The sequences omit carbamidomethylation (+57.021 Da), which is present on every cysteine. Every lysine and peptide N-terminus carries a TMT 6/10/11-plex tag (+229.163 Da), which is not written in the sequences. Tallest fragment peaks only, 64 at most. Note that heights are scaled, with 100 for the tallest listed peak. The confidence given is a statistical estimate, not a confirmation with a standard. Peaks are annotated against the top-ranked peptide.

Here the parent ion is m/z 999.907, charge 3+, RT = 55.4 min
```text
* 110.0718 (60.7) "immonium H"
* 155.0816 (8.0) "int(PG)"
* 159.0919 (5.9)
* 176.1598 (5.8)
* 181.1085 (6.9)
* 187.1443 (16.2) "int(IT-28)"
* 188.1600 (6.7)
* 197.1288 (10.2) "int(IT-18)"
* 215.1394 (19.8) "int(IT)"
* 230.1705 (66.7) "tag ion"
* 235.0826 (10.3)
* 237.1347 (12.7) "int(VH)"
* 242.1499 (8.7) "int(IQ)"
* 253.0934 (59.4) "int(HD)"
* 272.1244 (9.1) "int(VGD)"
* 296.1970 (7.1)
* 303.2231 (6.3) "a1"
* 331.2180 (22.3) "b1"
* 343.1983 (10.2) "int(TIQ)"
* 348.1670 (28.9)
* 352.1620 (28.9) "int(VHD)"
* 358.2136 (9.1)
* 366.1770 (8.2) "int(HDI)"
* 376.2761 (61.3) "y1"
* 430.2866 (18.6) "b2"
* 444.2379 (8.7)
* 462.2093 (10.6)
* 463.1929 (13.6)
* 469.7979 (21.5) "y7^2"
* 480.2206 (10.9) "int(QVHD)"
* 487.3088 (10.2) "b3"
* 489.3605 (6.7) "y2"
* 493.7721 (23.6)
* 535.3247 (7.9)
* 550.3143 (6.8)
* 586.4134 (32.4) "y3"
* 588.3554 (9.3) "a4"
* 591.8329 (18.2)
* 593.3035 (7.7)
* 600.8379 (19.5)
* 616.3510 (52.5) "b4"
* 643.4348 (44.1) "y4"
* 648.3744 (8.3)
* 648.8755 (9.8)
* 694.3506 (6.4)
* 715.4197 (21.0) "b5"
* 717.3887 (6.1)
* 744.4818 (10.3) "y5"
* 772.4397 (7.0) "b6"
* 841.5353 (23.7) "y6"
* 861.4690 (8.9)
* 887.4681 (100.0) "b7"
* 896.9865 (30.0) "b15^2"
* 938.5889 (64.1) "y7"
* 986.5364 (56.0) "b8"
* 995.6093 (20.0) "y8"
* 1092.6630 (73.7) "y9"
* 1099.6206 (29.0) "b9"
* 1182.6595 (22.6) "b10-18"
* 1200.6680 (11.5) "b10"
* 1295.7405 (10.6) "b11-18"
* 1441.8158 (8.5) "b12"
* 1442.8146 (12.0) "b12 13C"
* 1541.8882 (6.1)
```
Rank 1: TVGEVGDVITIQVHDIPGPPTGPIK
ID confidence: 99%
PTMs: only the fixed ones | Chemical formula: C130[13C]8H227N31[15N]2O40 | Calculated monoisotopic mass: 2996.6952 Da | Cleavages seen: 21 of 24 | Cleavage: one end was not made by the enzyme

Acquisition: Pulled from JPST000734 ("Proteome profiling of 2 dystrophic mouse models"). Organism(s): Mus musculus. Sample conditions: strain: C57BL/6 background; material: tibialis anterior muscle; health: mixed: healthy and Duchenne muscular dystrophy models; time: 16 weeks of age; multiplexed genotypes: wild type, mdx, mdx52 (3 mice each); fraction: IEF fraction 49. Digested with trypsin. The mass spectrometer used was Q Exactive, with HCD as the fragmentation method.